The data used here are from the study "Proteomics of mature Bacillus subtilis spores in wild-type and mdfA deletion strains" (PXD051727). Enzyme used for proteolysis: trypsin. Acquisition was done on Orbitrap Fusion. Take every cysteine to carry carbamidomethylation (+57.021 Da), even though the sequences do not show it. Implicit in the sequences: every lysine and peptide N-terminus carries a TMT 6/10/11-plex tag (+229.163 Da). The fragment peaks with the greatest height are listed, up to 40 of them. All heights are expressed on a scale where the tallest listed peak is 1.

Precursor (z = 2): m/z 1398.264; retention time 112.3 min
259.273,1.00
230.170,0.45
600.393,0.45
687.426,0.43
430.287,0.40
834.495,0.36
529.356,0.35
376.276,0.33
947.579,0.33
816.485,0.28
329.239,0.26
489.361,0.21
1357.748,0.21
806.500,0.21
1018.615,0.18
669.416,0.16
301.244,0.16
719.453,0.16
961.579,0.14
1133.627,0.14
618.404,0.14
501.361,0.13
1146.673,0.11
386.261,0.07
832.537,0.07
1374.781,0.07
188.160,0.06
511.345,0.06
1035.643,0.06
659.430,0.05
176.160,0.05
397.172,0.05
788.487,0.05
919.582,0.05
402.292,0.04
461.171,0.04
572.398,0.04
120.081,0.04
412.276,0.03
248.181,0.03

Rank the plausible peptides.
VTVASFIAQLDPTM(ox)DELTEIK
How sure: almost certain

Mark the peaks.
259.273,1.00 ?
230.170,0.45 whole tag
600.393,0.45 b4
687.426,0.43 b5
430.287,0.40 b2
834.495,0.36 b6
529.356,0.35 b3
376.276,0.33 y1
947.579,0.33 b7
816.485,0.28 b6-H2O
329.239,0.26 b1
489.361,0.21 y2
1357.748,0.21 y10-CH4SO
806.500,0.21 a6
1018.615,0.18 b8
669.416,0.16 b5-H2O
301.244,0.16 a1
719.453,0.16 y4
961.579,0.14 y6
1133.627,0.14 ?
618.404,0.14 y3
501.361,0.13 a3
1146.673,0.11 b9
386.261,0.07 ?
832.537,0.07 y5
1374.781,0.07 b11
188.160,0.06 ?
511.345,0.06 b3-H2O
1035.643,0.06 ?
659.430,0.05 a5
176.160,0.05 ?
397.172,0.05 ?
788.487,0.05 ?
919.582,0.05 a7
402.292,0.04 a2
461.171,0.04 int(DPTM(ox))
572.398,0.04 a4
120.081,0.04 imm(F)
412.276,0.03 b2-H2O
248.181,0.03 ?

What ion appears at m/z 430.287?
m/z 430.287 is b2: the first 2 residues (VT), charge 1+.

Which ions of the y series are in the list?
y1, y2, y3, y4, y5 and y6.

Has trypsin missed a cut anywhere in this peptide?
No, none.

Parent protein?
Anti-sigma F factor (spoIIAB, P10728), residues 21 to 41.